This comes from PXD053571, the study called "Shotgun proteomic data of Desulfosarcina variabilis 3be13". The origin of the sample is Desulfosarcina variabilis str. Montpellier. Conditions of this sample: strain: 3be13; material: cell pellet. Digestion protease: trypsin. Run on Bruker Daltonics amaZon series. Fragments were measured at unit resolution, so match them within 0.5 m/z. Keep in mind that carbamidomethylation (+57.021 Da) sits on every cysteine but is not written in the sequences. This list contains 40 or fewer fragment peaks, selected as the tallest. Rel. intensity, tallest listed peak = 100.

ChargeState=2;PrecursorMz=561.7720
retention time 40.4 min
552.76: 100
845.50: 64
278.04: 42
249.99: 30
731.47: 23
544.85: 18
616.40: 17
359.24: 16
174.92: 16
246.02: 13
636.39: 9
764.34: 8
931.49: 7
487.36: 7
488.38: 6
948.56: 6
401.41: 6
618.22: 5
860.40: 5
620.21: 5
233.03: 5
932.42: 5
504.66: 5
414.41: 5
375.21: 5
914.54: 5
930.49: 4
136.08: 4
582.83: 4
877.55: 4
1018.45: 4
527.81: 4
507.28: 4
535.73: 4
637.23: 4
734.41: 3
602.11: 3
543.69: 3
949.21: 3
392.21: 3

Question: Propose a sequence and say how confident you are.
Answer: NYNDEQLAR (prob. 99%)

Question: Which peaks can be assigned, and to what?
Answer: imm. Y (136.08), y1 (174.92), y2 (246.02), a2 (249.99), b2 (278.04), y3 (359.24), b3-NH3 (375.21), b3 (392.21), y4 (487.36), b4 (507.28), precursor-H2O²⁺ (552.76), y5 (616.40), b5-H2O (618.22), b5 (636.39), b5 M+1 (637.23), y6 (731.47), b6 (764.34), y7 (845.50), b7-NH3 (860.40), b7 (877.55), b8-H2O (930.49), b8-NH3 (931.49), b8-NH3 M+1 (932.42), b8 (948.56)

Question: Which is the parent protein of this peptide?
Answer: Formate--tetrahydrofolate ligase (fhs, A0A5K8A1M9, Desulfosarcina ovata), residues 161 to 169; number of other genes with the same peptide: 1.

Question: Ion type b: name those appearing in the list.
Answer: b2, b3, b4, b5, b6, b7 and b8.

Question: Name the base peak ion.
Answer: The identity of the m/z 552.76 peak is precursor-H2O²⁺: the whole peptide after loss of water.